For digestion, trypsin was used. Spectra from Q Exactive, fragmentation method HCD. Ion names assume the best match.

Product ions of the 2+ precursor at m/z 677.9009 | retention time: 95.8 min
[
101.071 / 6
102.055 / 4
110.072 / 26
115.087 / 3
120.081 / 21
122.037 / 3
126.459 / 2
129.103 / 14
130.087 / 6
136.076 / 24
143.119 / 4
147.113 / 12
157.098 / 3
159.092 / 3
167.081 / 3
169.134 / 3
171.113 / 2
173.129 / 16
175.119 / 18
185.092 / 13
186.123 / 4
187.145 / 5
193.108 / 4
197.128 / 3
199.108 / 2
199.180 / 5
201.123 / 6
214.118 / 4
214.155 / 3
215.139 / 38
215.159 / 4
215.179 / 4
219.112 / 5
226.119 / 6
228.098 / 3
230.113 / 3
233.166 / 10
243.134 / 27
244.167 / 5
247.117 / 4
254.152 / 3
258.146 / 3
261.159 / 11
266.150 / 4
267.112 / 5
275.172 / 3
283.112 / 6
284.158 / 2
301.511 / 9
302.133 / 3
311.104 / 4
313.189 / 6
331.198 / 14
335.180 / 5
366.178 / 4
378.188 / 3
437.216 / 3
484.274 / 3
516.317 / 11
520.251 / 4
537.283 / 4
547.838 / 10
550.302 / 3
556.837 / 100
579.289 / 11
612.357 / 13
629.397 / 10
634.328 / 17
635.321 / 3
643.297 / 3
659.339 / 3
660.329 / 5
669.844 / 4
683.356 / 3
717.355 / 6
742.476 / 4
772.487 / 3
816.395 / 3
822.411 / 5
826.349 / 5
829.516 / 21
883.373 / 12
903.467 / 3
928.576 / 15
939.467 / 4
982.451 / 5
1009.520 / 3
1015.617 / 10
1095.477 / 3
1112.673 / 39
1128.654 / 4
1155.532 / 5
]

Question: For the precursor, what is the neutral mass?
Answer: By the relation M = (m/z − 1.00728) × 2, M is 1353.787 Da.

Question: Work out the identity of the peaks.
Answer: 147.11 is y1, 244.17 is y2, 331.20 is y3, 516.32 is y4, 629.40 is y5, 742.48 is y6, 829.52 is y7, 928.58 is y8, 1015.62 is y9, 1112.67 is y10, 556.84 is y10++, 243.13 is b2, 129.10 is y1-H2O, 130.09 is y1-NH3, 313.19 is y3-H2O, 547.84 is y10-H2O++, 612.36 is y11-H2O++, 215.14 is a2, 157.10 is int PS-CO, 167.08 is int PS-H2O, 173.13 is int SL-CO, 185.09 is int PS, 201.12 is int SL, 266.15 is int PSV-H2O, 284.16 is int PSV, 484.27 is int PSVSL, 102.06 is immonium E

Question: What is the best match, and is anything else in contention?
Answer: IEPSVSLLK(cam)SPK (highly likely, 90%)

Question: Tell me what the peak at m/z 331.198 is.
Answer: What appears at m/z 331.198 is y3, namely the last 3 residues (SPK), charge 1+.

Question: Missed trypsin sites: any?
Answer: Missed cleavages: none.